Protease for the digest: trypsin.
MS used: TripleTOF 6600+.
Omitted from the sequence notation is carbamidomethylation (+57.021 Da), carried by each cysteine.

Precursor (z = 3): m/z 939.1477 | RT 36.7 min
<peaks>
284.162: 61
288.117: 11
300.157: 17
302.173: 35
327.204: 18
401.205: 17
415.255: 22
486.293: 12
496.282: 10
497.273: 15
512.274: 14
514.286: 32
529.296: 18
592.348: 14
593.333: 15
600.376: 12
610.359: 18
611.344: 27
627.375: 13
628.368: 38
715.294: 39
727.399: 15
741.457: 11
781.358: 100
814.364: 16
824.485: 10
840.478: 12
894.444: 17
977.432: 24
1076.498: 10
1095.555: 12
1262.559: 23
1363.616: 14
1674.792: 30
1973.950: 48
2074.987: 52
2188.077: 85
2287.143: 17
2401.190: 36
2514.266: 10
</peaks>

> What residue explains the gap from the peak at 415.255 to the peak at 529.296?
The residue mass of asparagine (N) is 114.043, which matches the gap of 114.041.

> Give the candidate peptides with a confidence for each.
STLINVLTGELLPTTGEVYVHENCR
Probability: 0.99
Alternatives: none

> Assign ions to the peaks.
m/z 284.162: b3-H2O+
m/z 288.117: internal TGE
m/z 300.157: internal GEL
m/z 302.173: b3+
m/z 327.204: internal INV
m/z 401.205: internal LTGE
m/z 415.255: b4+
m/z 512.274: b5-NH3+
m/z 529.296: b5+
m/z 600.376: a6+
m/z 610.359: b6-H2O+
m/z 611.344: b6-NH3+
m/z 628.368: b6+
m/z 715.294: y5+
m/z 741.457: b7+
m/z 781.358: y13++
m/z 814.364: y6+
m/z 824.485: b8-H2O+
m/z 894.444: y15++
m/z 977.432: y7+
m/z 1076.498: y8+
m/z 1262.559: y10+
m/z 1363.616: y11+
m/z 1674.792: y14+
m/z 1973.950: y17+
m/z 2074.987: y18+
m/z 2188.077: y19+
m/z 2287.143: y20+
m/z 2401.190: y21+
m/z 2514.266: y22+

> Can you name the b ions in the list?
b3, b4, b5, b6 and b7.

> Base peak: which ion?
The peak at m/z 781.358 is y13++: the last 13 residues (PTTGEVYVHENCR), charge 2+.